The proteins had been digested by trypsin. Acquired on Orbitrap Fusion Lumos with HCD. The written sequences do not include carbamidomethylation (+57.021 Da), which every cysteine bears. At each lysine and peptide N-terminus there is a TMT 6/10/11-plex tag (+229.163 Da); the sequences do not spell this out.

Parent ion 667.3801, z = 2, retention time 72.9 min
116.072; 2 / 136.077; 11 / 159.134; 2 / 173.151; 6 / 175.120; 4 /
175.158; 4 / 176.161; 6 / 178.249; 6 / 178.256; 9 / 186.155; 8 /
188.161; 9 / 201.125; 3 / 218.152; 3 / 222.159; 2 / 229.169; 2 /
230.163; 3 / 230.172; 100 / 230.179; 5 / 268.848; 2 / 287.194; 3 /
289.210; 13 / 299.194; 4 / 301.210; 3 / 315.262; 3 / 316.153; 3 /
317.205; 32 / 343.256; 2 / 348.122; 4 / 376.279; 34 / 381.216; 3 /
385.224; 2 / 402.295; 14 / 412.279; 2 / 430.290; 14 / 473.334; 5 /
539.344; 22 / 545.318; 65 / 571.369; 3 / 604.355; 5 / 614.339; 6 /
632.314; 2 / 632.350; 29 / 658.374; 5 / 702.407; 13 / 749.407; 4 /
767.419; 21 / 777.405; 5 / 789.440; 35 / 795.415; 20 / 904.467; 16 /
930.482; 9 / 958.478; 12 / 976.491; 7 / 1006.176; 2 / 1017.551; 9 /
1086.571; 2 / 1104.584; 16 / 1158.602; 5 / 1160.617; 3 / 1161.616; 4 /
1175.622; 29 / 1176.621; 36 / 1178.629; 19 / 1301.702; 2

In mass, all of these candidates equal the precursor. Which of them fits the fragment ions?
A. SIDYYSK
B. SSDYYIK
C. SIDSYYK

(C)

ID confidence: almost certain, 99%
Fragment ions:
376.279 y1
539.344 y2
702.407 y3
789.440 y4
904.467 y5
1017.551 y6
317.205 b1
430.290 b2
545.318 b3
632.350 b4
795.415 b5
958.478 b6
412.279 b2-H2O
614.339 b4-H2O
777.405 b5-H2O
289.210 a1
402.295 a2
604.355 a4
767.419 a5
930.482 a6
658.374 parent-H2O²⁺
316.153 int IDS
136.077 immonium Y
230.172 intact tag